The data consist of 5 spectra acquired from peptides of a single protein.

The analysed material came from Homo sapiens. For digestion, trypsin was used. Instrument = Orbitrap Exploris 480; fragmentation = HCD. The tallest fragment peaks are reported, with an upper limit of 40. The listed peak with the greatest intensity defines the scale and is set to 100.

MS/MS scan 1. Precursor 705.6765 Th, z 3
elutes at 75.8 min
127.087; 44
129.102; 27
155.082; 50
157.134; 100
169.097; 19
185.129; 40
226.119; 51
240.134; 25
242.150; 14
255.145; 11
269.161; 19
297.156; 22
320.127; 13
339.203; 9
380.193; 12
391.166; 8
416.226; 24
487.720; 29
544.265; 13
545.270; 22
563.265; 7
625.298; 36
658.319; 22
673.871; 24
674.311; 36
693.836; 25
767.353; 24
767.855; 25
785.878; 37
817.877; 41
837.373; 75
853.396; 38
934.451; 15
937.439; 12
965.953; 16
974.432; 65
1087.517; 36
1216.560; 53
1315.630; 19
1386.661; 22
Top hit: ALGPAATM[Oxidation]AVELHYEEGSPR
Conf.: 99%
What each peak is: 127.09: internal-GP-28, 155.08: internal-GP, 157.13: a2, 169.10: internal-PA, 185.13: b2, 226.12: internal-GPA, 240.13: internal-PAA, 242.15: b3, 255.15: y2-17, 297.16: internal-GPAA, 320.13: internal-ATM[Oxidation], 339.20: b4, 380.19: internal-ELH, 391.17: internal-AATM[Oxidation], 416.23: y4, 487.72: y8^2, 544.27: y9^2, 545.27: y5, 625.30: y17^3, 658.32: y11^2, 674.31: y6, 693.84: y12^2, 767.35: y13^2, 767.86: y13^2 13C, 785.88: b15^2, 817.88: y14^2, 837.37: y7, 853.40: y15^2, 937.44: y17^2, 965.95: y18^2, 974.43: y8, 1087.52: y9, 1216.56: y10, 1315.63: y11, 1386.66: y12

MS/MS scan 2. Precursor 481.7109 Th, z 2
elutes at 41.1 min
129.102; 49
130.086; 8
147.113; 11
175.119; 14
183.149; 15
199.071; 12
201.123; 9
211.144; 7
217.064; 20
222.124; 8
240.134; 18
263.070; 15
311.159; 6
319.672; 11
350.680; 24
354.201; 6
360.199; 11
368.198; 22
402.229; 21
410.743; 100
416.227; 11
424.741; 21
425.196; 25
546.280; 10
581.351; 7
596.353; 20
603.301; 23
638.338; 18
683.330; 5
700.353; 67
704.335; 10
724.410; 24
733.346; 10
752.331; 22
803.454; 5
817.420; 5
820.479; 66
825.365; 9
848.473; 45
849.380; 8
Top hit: M[Oxidation]DPGWGQR
Conf.: 99%
What each peak is: 175.12: y1, 199.07: b2-64, 263.07: b2, 350.68: y6^2, 360.20: y3, 546.28: y4, 603.30: y5, 683.33: y6-17, 700.35: y6

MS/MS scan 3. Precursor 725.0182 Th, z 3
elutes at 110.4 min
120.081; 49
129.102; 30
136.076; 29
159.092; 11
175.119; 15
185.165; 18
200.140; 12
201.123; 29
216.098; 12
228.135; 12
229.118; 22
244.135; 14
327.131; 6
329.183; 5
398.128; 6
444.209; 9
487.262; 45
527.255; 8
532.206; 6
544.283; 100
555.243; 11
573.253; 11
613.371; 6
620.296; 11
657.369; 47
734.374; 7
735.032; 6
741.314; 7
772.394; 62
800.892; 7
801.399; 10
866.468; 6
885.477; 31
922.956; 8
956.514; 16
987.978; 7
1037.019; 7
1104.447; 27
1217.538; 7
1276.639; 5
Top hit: AGSEVEWTEDLALDLGPQSR
Conf.: 99%
What each peak is: 159.09: Imm-W, 175.12: y1, 201.12: internal-EV-28, 216.10: b3, 229.12: internal-EV, 244.14: y4^2, 327.13: b4-18, 329.18: y6^2, 444.21: b5, 487.26: y4, 527.26: y5-17, 532.21: internal-WTED, 544.28: y5, 555.24: b6-18, 573.25: b6, 657.37: y6, 741.31: b7-18, 772.39: y7, 885.48: y8, 956.51: y9, 1104.45: b10, 1217.54: b11

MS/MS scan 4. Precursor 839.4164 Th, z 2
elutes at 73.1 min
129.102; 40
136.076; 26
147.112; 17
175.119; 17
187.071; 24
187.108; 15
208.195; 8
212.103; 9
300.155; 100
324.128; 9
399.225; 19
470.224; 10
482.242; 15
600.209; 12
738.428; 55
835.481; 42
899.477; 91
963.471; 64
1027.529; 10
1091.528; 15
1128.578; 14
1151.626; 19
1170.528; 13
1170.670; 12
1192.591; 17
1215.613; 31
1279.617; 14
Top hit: DAIVSTQPAM[Oxidation]M[Oxidation]VNLR
Conf.: 99%
What each peak is: 175.12: y1, 187.07: b2, 300.16: b3, 399.23: b4, 482.24: y8^2, 899.48: y8-64, 963.47: y8, 1027.53: y9-64, 1091.53: y9, 1128.58: y10-64, 1192.59: y10, 1215.61: y11-64, 1279.62: y11

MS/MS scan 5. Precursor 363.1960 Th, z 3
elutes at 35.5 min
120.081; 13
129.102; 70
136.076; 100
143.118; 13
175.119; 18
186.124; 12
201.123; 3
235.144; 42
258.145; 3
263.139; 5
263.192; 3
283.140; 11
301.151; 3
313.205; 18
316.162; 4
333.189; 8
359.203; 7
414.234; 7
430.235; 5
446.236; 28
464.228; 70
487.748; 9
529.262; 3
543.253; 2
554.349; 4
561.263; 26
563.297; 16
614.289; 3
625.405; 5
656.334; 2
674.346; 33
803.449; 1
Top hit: IDGKLDSPSR
Conf.: 99%
What each peak is: 175.12: y1, 201.12: a2, 258.15: a3, 301.15: internal-DGK, 359.20: y3, 414.23: b4, 430.24: y8^2, 446.24: y4, 487.75: y9^2, 543.25: y5-18, 561.26: y5, 656.33: y6-18, 674.35: y6

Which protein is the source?
Phospholipid transfer protein C2CD2L (C2CD2L, O14523).

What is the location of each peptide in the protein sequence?
MDPGWGQR (1-8), DAIVSTQPAMMVNLR (244-258), AGSEVEWTEDLALDLGPQSR (328-347), ALGPAATMAVELHYEEGSPR (394-413), IDGKLDSPSR (458-467).

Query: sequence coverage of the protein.
The peptides include 73 of the 706 residues of the protein (10%).